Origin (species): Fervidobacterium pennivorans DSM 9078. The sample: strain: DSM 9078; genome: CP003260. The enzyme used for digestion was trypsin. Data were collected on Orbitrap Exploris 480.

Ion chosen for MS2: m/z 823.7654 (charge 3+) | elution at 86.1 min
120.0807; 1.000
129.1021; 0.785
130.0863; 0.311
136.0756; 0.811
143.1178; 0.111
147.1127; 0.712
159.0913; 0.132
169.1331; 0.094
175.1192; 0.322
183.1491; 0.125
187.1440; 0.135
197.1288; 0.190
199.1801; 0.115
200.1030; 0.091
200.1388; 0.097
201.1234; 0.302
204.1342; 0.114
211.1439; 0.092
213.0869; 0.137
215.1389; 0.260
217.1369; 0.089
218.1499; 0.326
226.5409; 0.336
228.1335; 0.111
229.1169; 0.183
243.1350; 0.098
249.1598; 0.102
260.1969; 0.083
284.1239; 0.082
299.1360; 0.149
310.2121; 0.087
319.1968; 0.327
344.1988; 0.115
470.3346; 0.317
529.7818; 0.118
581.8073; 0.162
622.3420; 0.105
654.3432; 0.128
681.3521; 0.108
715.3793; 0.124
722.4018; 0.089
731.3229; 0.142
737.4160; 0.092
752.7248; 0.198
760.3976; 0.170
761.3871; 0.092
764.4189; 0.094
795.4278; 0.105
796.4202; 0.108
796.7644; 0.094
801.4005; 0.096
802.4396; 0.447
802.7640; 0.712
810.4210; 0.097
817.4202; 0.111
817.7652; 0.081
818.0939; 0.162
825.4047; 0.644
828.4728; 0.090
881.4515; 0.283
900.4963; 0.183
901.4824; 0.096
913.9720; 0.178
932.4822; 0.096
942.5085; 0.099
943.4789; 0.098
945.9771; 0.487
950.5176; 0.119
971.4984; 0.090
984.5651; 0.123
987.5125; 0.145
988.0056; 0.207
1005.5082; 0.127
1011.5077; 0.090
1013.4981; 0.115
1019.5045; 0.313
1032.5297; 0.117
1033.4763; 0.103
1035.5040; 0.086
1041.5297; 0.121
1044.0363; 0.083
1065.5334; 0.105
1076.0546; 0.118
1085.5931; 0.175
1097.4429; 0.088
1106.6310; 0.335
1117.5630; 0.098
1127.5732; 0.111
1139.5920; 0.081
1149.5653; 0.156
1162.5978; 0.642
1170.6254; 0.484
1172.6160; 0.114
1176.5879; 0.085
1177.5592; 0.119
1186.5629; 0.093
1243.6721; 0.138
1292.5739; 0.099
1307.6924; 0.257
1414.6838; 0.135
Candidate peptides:
* RGALM[Oxidation]GILNIDHPDIEEFITAK	99%
Mods: oxidation on M5
Molecular formula: C109H177N29O34S
Calculated mass: 2468.2733 Da
Mass error: +0.4 ppm
Share of listed intensity explained: 44%
Backbone bonds with an ion: 15 of 21
Protein: Vitamin B12-dependent ribonucleotide reductase (Ferpe_0850, H9UBS3)
Residues: 217-238
Species: Fervidobacterium pennivorans
Order not fixed by the main ion series: R1-G2, A3-I7, I15-E16
Assignments:
120.08 → F immonium
129.10 → y1-H2O+
147.11 → y1+
1162.60 → y10+
945.98 → b17++
1170.63 → b11+
1106.63 → b11-CH4SO+
319.20 → y3+
218.15 → y2+
1019.50 → b18++
130.09 → y1-NH3+
201.12 → y2-NH3+
881.45 → b16++
1307.69 → b12+
752.72 → y20+++
760.40 → b14++
581.81 → y10++
818.09 → p-NH3+++
731.32 → int(PDIEEF)
1414.68 → y12+
654.34 → b12++
715.38 → b7+
950.52 → y8+
1076.05 → b19++
1065.53 → y9+
942.51 → b9+
1117.56 → b20-H2O++
200.14 → y2-H2O+
828.47 → b8+
817.77 → p-H2O+++